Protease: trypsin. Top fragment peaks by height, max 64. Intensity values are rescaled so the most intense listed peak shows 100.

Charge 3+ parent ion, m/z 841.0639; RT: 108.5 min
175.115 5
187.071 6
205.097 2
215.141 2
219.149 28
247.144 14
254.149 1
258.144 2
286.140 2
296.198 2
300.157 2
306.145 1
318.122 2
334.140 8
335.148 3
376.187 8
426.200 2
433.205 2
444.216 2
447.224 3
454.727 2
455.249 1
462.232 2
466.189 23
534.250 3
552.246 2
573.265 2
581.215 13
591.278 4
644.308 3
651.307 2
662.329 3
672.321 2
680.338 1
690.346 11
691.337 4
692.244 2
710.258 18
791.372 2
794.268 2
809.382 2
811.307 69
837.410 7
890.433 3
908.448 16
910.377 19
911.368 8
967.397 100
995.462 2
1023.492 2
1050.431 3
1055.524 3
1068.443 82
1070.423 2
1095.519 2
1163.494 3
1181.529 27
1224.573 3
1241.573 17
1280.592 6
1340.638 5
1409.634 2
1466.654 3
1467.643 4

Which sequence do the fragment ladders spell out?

Precursor m/z = 841.0639, charge = 3+, neutral mass = 2520.170 Da.

y-ion series, C-terminus onward, starting at 19.018 (water plus a proton):
y2 335.148: +316.130 = a gap that fits C(+57.02) + R (order open)
y3 466.189: +131.041 = M
y4 581.215: +115.026 = D
y5 710.258: +129.043 = E
y6 811.307: +101.049 = T
y7 910.377: +99.070 = V
y8 967.397: +57.020 = G
y9 1068.443: +101.046 = T
y10 1181.529: +113.086 = L/I
y11 1280.592: +99.063 = V
y12 1409.634: +129.042 = E
y13 1466.654: +57.020 = G
Spacing between the final y ion and MH+: 1054.52 = an unresolved gap

The b series is read from the N-terminus and starts from a proton (1.007):
b2 247.144: +246.137 = a gap that fits F + V (order open)
b3 376.187: +129.043 = E
b4 447.224: +71.037 = A
b5 534.250: +87.026 = S
b6 591.278: +57.028 = G
b7 690.346: +99.068 = V
b8 837.410: +147.064 = F
b9 908.448: +71.038 = A
b10 1055.524: +147.076 = F
b12 1241.573: +186.049 = a gap that fits A + D, or E + G (order open)
b13 1340.638: +99.065 = V

Combined: <gap 246.137>EASGVFAFGEVLTGVTEDM<gap 316.130>. These steps give only the mass of each gap. Each L may be isoleucine.

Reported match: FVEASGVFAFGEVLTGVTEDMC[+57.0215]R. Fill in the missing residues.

FV accounts for the 246.137 gap (calc. 246.137).
C[+57.0215]R accounts for the 316.130 gap (calc. 316.132).
Whole peptide: calculated 2520.166 Da, measured 2520.170.

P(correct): 0.99
Annotation:
187.071,GE internal
205.097,FG internal
215.141,LT internal
219.149,a2
247.144,b2
258.144,TGV internal
286.140,GEV internal
300.157,VEA internal
318.122,y2-NH3
334.140,FGE internal
335.148,y2
376.187,b3
433.205,FGEV internal
447.224,b4
466.189,y3
534.250,b5
573.265,b6-H2O
581.215,y4
591.278,b6
690.346,b7
692.244,y5-H2O
710.258,y5
794.268,y6-NH3
811.307,y6
837.410,b8
890.433,b9-H2O
908.448,b9
910.377,y7
967.397,y8
1050.431,y9-H2O
1055.524,b10
1068.443,y9
1181.529,y10
1241.573,b12
1280.592,y11
1340.638,b13
1409.634,y12
1466.654,y13